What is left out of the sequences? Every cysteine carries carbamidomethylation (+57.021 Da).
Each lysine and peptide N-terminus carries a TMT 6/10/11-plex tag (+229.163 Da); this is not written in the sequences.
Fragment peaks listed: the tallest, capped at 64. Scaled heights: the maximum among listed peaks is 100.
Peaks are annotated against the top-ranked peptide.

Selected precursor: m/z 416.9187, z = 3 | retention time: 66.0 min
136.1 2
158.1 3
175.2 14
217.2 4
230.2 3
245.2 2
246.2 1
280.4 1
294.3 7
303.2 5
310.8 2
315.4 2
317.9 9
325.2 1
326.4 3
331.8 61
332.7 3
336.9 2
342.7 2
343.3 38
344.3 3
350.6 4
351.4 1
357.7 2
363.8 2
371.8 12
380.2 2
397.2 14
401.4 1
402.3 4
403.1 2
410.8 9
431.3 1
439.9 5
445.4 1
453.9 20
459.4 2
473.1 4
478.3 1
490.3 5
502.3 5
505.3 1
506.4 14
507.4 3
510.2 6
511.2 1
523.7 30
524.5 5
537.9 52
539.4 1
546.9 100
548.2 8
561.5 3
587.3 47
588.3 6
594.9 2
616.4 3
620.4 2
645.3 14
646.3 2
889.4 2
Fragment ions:
331.8 b3^2
537.9 b7^2
587.3 y5
343.3 b1 or y3
453.9 b5^2 or y7^2
175.2 y1
506.4 b2
294.3 y5^2
588.3 y5 13C
490.3 y4
502.3 b6^2
507.4 b2 13C
158.1 y1-NH3
136.1 imm Y
Sequences that fit:
1) LYRPFPAR (confidence 0.99)
Modified residues: only the fixed ones
Chemical formula: C57[13C]4H94N15[15N]O12
Calculated monoisotopic mass: 1247.7342 Da
Explained intensity: 49%
Backbone bonds with an ion: 5 of 7
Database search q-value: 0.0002
Protein: Pyruvate:ferredoxin oxidoreductase (PAPYR_7937, A0ABQ8UEB4)
Location: 339-346
Species: Paratrimastix pyriformis
Observed mass: 1247.734 Da
Stretches of unproven order: L1-Y2, F5-P6

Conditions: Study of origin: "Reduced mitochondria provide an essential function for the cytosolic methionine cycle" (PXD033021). The sample was sourced from Paratrimastix pyriformis. The proteins were cleaved with trypsin. Instrument used: Orbitrap Fusion. Fragmentation used: CID. Fragments were measured at unit resolution, so match them within 0.5 m/z.